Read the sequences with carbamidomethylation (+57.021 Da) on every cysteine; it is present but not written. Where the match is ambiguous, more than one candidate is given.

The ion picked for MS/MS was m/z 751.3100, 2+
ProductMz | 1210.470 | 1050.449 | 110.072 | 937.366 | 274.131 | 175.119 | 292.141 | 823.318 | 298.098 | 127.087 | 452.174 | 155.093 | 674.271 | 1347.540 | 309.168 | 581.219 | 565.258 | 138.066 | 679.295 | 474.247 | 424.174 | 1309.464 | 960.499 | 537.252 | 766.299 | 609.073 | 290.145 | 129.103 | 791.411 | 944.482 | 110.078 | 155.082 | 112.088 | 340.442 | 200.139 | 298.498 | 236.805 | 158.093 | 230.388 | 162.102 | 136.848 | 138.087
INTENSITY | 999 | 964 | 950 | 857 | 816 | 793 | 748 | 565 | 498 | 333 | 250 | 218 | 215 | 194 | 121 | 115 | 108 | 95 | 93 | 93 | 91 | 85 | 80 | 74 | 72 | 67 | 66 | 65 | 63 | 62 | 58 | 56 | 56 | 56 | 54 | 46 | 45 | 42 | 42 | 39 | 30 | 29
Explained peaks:
175.119 y1
290.145 y2
581.219 y4
766.299 y6
823.318 y7
937.366 y8
1050.449 y9
1210.470 y10
1347.540 y11
674.271 y11^2
155.082 b2
292.141 b3
452.174 b4
565.258 b5
679.295 b6
158.093 y1-17
274.131 b3-18
127.087 a2
424.174 a4
298.098 internal HC
110.072 imm H
112.088 imm R-17
Proposed sequence: GPHCLNGGQCMDR, 99%
Formula: C57H92N22O20S3
Theoretical neutral mass: 1500.6020 Da
Error: +2.3 ppm
Explained intensity: 86%
Cleavages seen: 9 of 12
Observed mass: 1500.605 Da

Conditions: The sample was prepared from Homo sapiens. Recorded for this sample: strain: HEK293T; material: cells; method: Q Exactive, data-dependent MS/MS. Proteins were digested with trypsin. Ion dissociation was performed by HCD.